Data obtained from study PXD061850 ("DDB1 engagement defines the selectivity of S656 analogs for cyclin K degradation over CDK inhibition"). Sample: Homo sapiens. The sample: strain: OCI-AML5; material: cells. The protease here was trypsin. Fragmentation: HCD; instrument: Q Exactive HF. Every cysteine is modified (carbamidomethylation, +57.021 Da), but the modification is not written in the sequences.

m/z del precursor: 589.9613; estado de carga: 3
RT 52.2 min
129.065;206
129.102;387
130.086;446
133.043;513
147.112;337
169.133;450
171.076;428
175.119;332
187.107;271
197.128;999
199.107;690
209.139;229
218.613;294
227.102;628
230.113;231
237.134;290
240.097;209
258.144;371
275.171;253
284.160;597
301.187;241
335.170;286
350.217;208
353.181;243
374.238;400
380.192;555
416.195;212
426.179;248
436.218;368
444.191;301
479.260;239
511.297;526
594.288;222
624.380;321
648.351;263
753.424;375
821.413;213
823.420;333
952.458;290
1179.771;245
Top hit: (+26)-IGSCTQQDVELHVQK
Reliability: probable
Alternative assignments: none
PTMs: an acetaldehyde adduct on the N-terminus | Bond coverage: 9 of 14 | Species: Homo sapiens | Residues whose order the peaks leave open: I1-G2, T5-V9
Identified fragments: 147.112 (y1); 275.171 (y2); 374.238 (y3); 511.297 (y4); 624.380 (y5); 753.424 (y6); 197.128 (b2); 284.160 (b3); 444.191 (b4); 129.102 (y1-H2O); 130.086 (y1-NH3); 258.144 (y2-NH3); 426.179 (b4-H2O); 169.133 (a2); 416.195 (a4); 350.217 (LHV internal); 380.192 (ELH internal); 479.260 (VELH internal); 133.043 (imm(C(cam)))